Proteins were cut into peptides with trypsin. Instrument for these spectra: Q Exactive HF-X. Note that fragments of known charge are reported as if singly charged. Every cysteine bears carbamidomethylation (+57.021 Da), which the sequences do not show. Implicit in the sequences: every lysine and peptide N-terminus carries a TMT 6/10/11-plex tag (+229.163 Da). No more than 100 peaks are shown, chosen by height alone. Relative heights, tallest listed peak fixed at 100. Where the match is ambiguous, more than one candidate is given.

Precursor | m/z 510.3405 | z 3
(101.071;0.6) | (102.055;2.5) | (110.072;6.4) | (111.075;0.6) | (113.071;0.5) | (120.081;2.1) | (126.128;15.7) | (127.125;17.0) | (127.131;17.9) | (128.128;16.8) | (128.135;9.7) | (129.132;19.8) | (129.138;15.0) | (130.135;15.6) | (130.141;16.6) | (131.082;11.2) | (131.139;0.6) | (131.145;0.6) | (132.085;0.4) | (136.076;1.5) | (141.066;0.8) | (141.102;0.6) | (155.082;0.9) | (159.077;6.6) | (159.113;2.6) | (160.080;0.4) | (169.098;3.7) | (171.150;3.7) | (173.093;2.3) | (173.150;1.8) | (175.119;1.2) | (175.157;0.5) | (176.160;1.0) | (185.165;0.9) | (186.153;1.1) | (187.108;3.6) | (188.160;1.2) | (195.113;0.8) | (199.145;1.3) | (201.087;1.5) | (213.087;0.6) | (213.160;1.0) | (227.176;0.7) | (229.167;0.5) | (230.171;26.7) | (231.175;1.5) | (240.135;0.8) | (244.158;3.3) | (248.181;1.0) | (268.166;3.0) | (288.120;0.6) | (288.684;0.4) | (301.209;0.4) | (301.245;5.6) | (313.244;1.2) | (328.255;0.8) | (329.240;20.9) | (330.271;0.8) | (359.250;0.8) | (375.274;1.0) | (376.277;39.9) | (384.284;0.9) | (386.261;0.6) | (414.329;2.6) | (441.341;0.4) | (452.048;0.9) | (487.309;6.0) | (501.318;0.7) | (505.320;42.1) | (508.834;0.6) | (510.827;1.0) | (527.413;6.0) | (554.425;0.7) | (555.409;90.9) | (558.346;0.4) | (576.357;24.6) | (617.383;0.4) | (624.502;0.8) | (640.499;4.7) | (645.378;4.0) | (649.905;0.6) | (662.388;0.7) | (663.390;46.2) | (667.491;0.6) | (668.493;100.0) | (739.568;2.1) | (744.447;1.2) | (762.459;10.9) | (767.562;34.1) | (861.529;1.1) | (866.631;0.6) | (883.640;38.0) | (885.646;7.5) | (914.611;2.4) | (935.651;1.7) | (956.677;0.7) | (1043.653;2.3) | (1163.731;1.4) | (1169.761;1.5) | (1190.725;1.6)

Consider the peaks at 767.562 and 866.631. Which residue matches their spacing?
Observed difference: 99.069. Matching residue: valine (V). Residue mass: 99.068.

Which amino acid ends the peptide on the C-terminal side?
Lysine, symbol K.

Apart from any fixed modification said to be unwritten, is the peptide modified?
None to report.

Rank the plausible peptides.
VLILVVSAEK, 99%

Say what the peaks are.
b4 668.49, b3 555.41, y4 663.39, y2 505.32, y1 376.28, b5 767.56, tag ion 230.17, y3 576.36, b1 329.24, reporter ion 129.13, reporter ion 127.13, reporter ion 127.13, reporter ion 128.13, reporter ion 130.14, reporter ion 126.13, reporter ion 130.14, reporter ion 129.14, internal SA-CO 131.08, y5 762.46, reporter ion 128.14, internal SA 159.08, y2-H2O 487.31, a3 527.41, a1 301.25, a4 640.50, y4-H2O 645.38, internal VS-H2O 169.10, internal VV-CO 171.15, internal VS 187.11, y2-H2O++ 244.16, internal VS-CO 159.11, a2 414.33, Imm-E 102.06, internal AE-CO 173.09, a5 739.57, b7-H2O 935.65, tag ion isotope 231.18, internal AE 201.09, internal VV 199.15, y5-H2O 744.45, y6 861.53, internal LV 213.16, internal LV-CO 185.17, y1-NH3 359.25, internal SA-H2O 141.07, internal LI 227.18, b6 866.63, reporter ion 131.15, internal SAE 288.12, reporter ion 131.14, internal SA-CO isotope 132.09, y3-H2O 558.35, y3++ 288.68, internal SA isotope 160.08

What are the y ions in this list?
y1, y2, y3, y4, y5 and y6.

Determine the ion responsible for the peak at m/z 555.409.
The ion b3 gives the peak at m/z 555.409; it corresponds to the first 3 residues (VLI), charge 1+.

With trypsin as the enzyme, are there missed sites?
No missed cleavages.